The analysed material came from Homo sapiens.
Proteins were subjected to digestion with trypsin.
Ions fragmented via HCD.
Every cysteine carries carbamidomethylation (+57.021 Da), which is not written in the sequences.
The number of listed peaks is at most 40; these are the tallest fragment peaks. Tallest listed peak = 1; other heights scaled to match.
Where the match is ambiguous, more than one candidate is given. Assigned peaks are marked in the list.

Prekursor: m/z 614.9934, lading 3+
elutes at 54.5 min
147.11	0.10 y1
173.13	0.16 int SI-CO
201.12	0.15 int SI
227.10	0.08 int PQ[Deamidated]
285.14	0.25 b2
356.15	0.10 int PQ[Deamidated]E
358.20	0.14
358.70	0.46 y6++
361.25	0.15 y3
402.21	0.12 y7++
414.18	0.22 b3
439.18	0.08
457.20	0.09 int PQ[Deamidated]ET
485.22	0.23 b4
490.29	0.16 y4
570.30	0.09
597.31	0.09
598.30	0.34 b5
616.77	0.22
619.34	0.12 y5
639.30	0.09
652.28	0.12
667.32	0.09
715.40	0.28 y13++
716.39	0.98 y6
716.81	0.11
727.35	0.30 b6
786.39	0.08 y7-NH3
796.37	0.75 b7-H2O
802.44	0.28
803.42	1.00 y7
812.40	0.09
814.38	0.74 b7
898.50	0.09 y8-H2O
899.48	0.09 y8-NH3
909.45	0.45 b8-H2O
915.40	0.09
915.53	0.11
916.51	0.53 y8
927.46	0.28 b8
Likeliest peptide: FHEALESILSPQ[Deamidated]ETLK, 0.99
Mods: deamidation on Q12
Bond coverage: 13 of 15
Source protein: Mitochondrial genome maintenance exonuclease 1 (MGME1, Q9BQP7)
Residues: 179-194
Organism: Homo sapiens
Observed mass: 1841.958 Da